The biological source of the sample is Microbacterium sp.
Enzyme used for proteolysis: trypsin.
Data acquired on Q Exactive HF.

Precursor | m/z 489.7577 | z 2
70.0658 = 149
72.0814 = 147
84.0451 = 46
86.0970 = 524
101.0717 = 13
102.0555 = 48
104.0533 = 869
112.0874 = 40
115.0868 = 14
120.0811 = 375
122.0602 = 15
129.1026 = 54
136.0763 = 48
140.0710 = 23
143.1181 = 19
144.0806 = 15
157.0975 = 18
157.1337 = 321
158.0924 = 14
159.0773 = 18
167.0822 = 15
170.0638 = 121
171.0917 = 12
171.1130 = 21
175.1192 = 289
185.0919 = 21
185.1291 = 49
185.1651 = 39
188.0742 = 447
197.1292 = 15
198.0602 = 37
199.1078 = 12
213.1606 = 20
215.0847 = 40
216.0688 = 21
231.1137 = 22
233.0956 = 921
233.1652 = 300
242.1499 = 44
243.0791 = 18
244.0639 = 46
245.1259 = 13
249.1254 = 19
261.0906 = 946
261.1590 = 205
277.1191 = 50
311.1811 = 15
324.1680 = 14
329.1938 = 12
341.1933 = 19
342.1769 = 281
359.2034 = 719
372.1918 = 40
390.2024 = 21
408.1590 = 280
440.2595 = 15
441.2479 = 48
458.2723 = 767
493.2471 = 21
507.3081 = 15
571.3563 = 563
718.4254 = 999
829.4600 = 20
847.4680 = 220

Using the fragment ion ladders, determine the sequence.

The precursor, m/z 489.7577 with charge state 2+, has neutral mass 977.501 Da.

Stepping through the y ions from the C-terminus, beginning from water plus a proton (19.018):
y1 175.1192: +156.1014 = R
y3 359.2034: +184.0842 = a gap (could be P + S, in either order)
y4 458.2723: +99.0689 = V
y5 571.3563: +113.0840 = L/I
y6 718.4254: +147.0691 = F
y7 847.4680: +129.0426 = E
The whole peptide (MH+) lies 131.04 above the last y ion, matching M

Reading the b ions from the N-terminus, with a proton (1.007) as the start:
b2 261.0906: +260.0833 = a gap (could be E + M, in either order)
b3 408.1590: +147.0684 = F

Sequence with mass gaps: MEFLV[184.0842 Da]R. Any L could be I.

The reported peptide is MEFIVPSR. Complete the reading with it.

- PS: calculated 184.085, observed 184.0842
The peptide's calculated mass is 977.500 Da.

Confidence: secure
Identified fragments: 718.4254 is y6 | 261.0906 is b2 | 233.0956 is a2 | 104.0533 is imm M | 458.2723 is y4 | 359.2034 is y3 | 571.3563 is y5 | 86.0970 is imm L/I | 120.0811 is imm F | 233.1652 is internal FI-CO | 175.1192 is y1 | 342.1769 is y3-NH3 | 408.1590 is b3 | 847.4680 is y7 | 261.1590 is internal FI | 70.0658 is imm P | 72.0814 is imm V | 277.1191 is internal EF | 102.0555 is imm E | 441.2479 is y4-NH3 | 84.0451 is imm E-H2O | 112.0874 is imm R-NH3 | 372.1918 is internal EFI-H2O | 185.1651 is internal IV-CO | 390.2024 is internal EFI | 185.0919 is internal PS | 213.1606 is internal IV | 829.4600 is y7-H2O | 249.1254 is internal EF-CO | 341.1933 is y3-H2O | 243.0791 is b2-H2O | 157.0975 is internal PS-CO | 167.0822 is internal PS-H2O | 440.2595 is y4-H2O | 197.1292 is internal VP | 158.0924 is y1-NH3 | 245.1259 is y2-NH3